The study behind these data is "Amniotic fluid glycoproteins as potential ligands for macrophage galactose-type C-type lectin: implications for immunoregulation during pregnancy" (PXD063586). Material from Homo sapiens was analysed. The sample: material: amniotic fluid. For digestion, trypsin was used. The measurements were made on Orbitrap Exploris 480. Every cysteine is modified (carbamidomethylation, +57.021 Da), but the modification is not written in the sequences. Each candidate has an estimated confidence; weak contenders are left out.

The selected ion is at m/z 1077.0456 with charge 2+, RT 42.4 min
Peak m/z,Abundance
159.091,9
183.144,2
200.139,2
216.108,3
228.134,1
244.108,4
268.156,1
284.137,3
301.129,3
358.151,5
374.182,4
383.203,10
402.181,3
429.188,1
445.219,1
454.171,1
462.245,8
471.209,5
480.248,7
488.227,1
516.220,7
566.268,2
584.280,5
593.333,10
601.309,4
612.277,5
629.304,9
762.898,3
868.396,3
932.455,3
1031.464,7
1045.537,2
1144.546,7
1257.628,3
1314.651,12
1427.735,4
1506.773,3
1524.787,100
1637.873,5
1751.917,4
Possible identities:
1. SAGWNIPIGLLYCDLPE[Dehydrated]PR - 85%
2. another sequence or form - 15%
Precursor error: -0.4 ppm
Share of listed intensity explained: 84%
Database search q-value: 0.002
Marked peaks: imm(W) 159.09, internal NI-CO 200.14, internal NI 228.13, internal GW 244.11, internal WN 301.13, internal GWN 358.15, a4 374.18, y3 383.20, b4 402.18, internal AGWN 429.19, y4-H2O 462.25, a5 488.23, b5 516.22, a6 601.31, b6-NH3 612.28, b6 629.30, y13²⁺ 762.90, y7 868.40, y8 1031.46, y9 1144.55, y10 1257.63, y11 1314.65, y12 1427.74, y13-H2O 1506.77, y13 1524.79, y14 1637.87, y15 1751.92